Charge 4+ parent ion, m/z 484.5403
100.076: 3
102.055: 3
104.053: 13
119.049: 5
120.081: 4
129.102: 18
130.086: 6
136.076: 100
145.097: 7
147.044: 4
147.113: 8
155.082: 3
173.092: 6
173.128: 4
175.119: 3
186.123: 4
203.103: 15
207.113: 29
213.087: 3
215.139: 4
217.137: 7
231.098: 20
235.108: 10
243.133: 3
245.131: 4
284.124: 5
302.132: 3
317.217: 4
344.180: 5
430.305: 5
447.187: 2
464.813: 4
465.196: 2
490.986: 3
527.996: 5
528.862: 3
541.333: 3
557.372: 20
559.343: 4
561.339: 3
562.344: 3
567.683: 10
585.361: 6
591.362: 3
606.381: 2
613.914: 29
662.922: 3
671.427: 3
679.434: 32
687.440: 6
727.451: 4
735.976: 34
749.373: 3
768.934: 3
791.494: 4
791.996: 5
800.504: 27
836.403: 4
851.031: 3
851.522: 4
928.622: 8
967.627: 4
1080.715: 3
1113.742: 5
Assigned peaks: E immonium at 102.055, M immonium at 104.053, y1-H2O at 129.102, y1-NH3 at 130.086, Y immonium at 136.076, int AT-CO at 145.097, y1 at 147.113, int AT-H2O at 155.082, int AT at 173.092, int GK at 186.123, int TE-CO at 203.103, a2 at 207.113, int TE-H2O at 213.087, int EI-CO at 215.139, int IM-CO at 217.137, int TE at 231.098, b2 at 235.108, int EI at 243.133, int IM at 245.131, y3 at 317.217, int TEI at 344.180, y4 at 430.305, b4-H2O at 447.187, y8(2+) at 464.813, b4 at 465.196, y13(3+) at 490.986, y9(2+) at 528.862, y5-H2O at 541.333, y10(2+) at 557.372, y5 at 559.343, y15(3+) at 567.683, y16(3+) at 591.362, y11(2+) at 613.914, y12(2+) at 679.434, y6 at 687.440, y13(2+) at 735.976, y14-H2O(2+) at 791.494, y14-H2O(2+) M+1 at 791.996, y14(2+) at 800.504, y8 at 928.622, y10 at 1113.742
Best hit: YATEIMLGKKLKELGLK (near certain)
Modifications: none
Formula: C89H155N21O24S
Error: +2.4 ppm
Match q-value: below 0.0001
From protein: Carbamoyl phosphate synthase large chain (carB, B2UPH5)
Taxon: Akkermansia muciniphila
Stretches of unproven order: K10-L11, G15-L16

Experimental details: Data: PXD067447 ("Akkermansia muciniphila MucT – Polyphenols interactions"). The sample was prepared from Akkermansia muciniphila ATCC BAA-835. Sample conditions: strain: MucT (ATCC BAA-835); material: cells; medium: basal medium; treatment: vehicle control; time: 21 h. Digestion of the proteins employed trypsin. Acquisition details: instrument Orbitrap Exploris 480, fragmentation HCD.